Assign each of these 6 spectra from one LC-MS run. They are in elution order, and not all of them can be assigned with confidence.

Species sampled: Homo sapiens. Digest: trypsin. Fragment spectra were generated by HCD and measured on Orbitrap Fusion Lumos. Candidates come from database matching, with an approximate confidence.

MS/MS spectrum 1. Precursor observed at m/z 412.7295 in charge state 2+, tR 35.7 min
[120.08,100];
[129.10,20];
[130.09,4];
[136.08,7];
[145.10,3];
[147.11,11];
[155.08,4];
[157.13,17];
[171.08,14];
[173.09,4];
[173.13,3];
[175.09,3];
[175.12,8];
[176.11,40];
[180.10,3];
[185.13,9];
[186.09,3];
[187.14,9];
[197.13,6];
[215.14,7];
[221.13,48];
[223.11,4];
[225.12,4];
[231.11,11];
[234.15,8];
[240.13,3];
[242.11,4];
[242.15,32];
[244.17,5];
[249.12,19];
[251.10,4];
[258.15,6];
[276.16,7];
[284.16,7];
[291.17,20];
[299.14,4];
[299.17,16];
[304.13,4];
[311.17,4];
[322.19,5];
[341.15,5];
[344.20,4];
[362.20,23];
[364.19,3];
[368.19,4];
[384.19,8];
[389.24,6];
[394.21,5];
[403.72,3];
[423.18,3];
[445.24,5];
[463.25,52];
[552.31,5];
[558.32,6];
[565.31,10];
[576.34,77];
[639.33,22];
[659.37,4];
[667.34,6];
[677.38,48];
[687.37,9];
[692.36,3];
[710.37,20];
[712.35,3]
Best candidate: FTITAGSK (confidence 0.99)
Interpreted peaks:
y1	147.11
y2	234.15
y3	291.17
y6	576.34
y7	677.38
b2	249.12
b3	362.20
b4	463.25
y1-H2O	129.10
y1-NH3	130.09
y4-NH3++	173.09
y6-H2O	558.32
y7-H2O	659.37
b2-H2O	231.11
b3-H2O	344.20
b4-H2O	445.24
a2	221.13
parent-H2O++	403.72
TI-CO internal	187.14
TI-H2O internal	197.13
TI internal	215.14
imm. F	120.08

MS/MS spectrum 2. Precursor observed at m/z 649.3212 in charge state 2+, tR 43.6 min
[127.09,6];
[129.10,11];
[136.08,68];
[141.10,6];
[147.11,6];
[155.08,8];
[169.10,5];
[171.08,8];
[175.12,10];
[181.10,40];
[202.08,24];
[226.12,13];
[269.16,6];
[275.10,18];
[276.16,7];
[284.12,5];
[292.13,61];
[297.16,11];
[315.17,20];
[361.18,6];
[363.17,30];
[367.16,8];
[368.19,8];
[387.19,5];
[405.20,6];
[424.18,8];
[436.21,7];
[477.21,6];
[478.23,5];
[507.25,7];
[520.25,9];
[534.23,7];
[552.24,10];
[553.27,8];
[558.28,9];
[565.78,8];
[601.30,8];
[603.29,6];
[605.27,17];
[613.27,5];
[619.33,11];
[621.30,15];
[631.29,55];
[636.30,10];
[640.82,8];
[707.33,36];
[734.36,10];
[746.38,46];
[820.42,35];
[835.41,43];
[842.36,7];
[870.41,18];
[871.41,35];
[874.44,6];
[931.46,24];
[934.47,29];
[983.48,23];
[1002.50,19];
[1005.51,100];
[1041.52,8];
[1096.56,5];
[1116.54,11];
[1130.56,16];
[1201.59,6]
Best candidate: SNLYIAESTSGR (confidence 0.95)
Interpreted peaks:
y1	175.12
y5	507.25
y6	636.30
y7	707.33
y8	820.42
y9	983.48
y10	1096.56
b2	202.08
b3	315.17
b4	478.23
b3-H2O	297.16
imm. Y	136.08

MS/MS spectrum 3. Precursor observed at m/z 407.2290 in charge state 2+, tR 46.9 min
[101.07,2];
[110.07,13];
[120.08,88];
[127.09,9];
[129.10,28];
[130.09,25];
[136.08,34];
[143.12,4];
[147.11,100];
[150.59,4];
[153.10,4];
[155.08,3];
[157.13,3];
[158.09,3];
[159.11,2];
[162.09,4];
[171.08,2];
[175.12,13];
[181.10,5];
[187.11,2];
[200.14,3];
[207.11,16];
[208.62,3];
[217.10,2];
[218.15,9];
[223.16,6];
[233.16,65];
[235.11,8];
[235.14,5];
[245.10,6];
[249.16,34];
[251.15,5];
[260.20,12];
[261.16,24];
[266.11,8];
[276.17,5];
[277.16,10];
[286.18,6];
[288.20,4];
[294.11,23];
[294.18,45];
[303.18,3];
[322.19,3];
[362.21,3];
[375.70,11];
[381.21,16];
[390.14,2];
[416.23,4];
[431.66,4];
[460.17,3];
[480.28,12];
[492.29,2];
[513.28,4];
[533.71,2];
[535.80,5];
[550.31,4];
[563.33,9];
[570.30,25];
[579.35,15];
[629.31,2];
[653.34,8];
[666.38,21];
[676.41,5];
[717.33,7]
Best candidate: FSVVYAK (confidence 0.95)
Interpreted peaks:
y1	147.11
y2	218.15
y3	381.21
y4	480.28
y5	579.35
y6	666.38
b2	235.11
y1-H2O	129.10
y1-NH3	130.09
y2-H2O	200.14
b2-H2O	217.10
a2	207.11
SV-CO internal	159.11
SV internal	187.11
SVV internal	286.18
VVY internal	362.21
imm. F	120.08
imm. Y	136.08
Further peaks fit a co-eluting peptide: HLAGLFR, charge 2, m/z 407.24; its peaks: y1 175.12, b2 251.15, b3 322.19, b5 492.29, y5 563.33, y6 676.41

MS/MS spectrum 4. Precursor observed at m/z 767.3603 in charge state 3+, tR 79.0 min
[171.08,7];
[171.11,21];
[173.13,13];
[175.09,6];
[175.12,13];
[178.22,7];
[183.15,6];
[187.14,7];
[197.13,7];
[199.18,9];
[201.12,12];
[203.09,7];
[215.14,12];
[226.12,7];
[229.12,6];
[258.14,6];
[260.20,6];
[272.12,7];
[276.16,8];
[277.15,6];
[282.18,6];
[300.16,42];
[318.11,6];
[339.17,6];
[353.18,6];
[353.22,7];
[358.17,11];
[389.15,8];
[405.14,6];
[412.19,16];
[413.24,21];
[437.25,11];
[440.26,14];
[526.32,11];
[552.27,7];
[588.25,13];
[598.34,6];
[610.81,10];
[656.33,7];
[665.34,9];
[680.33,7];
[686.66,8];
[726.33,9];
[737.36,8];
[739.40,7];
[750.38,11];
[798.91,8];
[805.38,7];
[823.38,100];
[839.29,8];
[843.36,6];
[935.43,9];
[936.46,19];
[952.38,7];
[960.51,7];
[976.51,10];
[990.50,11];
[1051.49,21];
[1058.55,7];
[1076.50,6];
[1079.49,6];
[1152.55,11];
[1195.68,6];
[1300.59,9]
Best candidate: AVEILAQEM(ox)M(ox)TDLPSSFEEK (confidence 0.99)
Interpreted peaks:
y2	276.16
y4	552.27
y6	726.33
y7	823.38
y7++	412.19
y8	936.46
y9	1051.49
y10	1152.55
b2	171.11
b3	300.16
b4	413.24
b5	526.32
y2-H2O	258.14
y7-H2O	805.38
y14-H2O++	843.36
VE-CO internal	201.12
VE internal	229.12
PSS internal	272.12
QEM(ox) internal	405.14

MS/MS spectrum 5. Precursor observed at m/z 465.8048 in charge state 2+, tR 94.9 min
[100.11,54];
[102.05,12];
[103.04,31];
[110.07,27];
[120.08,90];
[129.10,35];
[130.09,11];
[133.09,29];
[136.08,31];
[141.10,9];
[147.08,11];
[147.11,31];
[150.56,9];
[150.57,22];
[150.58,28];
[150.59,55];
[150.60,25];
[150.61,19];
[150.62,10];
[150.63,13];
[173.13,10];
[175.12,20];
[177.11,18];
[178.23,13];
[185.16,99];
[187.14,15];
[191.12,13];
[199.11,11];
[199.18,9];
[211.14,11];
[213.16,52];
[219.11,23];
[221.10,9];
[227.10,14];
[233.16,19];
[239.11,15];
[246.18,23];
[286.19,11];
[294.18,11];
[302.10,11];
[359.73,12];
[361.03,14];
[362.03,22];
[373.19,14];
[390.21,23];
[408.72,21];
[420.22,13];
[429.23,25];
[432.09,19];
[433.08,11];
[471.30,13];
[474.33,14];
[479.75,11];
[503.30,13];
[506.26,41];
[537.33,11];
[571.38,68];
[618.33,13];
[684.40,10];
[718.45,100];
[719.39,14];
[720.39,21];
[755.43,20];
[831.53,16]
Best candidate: VLFPLLTK (confidence 0.80) / none of these (confidence 0.20)
Interpreted peaks:
y1	147.11
y4	474.33
y5	571.38
y5++	286.19
y6	718.45
y6++	359.73
y7	831.53
b2	213.16
y1-H2O	129.10
y1-NH3	130.09
a2	185.16
LFPL internal	471.30
imm. F	120.08

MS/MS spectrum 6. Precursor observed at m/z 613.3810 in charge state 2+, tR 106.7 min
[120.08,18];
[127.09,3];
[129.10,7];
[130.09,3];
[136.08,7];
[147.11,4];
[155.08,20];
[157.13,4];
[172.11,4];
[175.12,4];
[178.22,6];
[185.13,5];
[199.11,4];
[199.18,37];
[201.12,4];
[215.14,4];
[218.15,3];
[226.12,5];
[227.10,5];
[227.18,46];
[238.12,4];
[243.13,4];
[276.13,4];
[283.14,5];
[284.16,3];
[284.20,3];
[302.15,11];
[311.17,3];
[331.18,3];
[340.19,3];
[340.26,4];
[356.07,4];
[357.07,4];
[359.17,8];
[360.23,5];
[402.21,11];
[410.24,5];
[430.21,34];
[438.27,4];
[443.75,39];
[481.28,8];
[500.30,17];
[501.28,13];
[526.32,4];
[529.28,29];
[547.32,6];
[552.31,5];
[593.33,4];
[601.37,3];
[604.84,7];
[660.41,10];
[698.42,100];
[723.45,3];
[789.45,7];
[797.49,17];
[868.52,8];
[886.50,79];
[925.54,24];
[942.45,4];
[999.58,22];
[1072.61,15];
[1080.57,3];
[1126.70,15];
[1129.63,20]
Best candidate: LILPELGPVFK (confidence 0.95)
Interpreted peaks:
y1	147.11
y5	547.32
y6	660.41
y7	789.45
y8	886.50
y8++	443.75
y9	999.58
y9++	500.30
b2	227.18
b3	340.26
y1-H2O	129.10
y1-NH3	130.09
a2	199.18
LPE internal	340.19
PELGPV internal	593.33
imm. F	120.08